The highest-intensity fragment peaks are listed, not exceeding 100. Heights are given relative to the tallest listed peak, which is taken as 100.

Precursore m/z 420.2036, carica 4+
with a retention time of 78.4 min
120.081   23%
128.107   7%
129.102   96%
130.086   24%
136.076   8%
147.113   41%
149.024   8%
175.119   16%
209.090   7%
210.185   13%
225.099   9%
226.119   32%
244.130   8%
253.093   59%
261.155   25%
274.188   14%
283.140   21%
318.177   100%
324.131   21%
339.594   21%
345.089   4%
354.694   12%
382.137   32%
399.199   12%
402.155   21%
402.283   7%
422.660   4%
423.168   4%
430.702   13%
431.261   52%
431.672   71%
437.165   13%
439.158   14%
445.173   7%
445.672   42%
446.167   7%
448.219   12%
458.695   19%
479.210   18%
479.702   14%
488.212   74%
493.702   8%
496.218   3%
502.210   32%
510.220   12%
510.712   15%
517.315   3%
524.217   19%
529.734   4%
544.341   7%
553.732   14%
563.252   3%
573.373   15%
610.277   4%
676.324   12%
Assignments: {"y1 +K": 147.11, "y2 +N": 261.16, "y3 +G": 318.18, "y4 +I": 431.26, "y5 +L": 544.34, "b2 +DH": 253.09, "b3 +A": 324.13, "b6^2 +D[+37.9469]SN": 339.59, "b8^2 +IV": 445.67, "b9^2 +I": 502.21, "y1-H2O": 129.10, "y1-NH3": 130.09, "y2-NH3": 244.13, "b9-NH3^2": 493.70, "a2": 225.10}
Best candidate: DHADSNIVIMLIGNK and a calcium ion in place of two protons (+37.947 Da), position not fixed by the fragments
Estimated confidence: 0.90
Observed mass: 1676.785 Da

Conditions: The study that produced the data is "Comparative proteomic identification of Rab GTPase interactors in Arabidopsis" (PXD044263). The specimen is from Arabidopsis thaliana. Recorded for this sample: strain: Col-0; material: roots; treatment: naphthyl acetic acid; dose: 5 µM; time: 3 days after treatment (17 days growth); medium: 0.3x Murashige and Skoog, 1% sucrose, liquid; extract: anti-GFP co-immunoprecipitation of crosslinked microsomes. The peptides come from proteins digested with trypsin. Recorded on Q Exactive.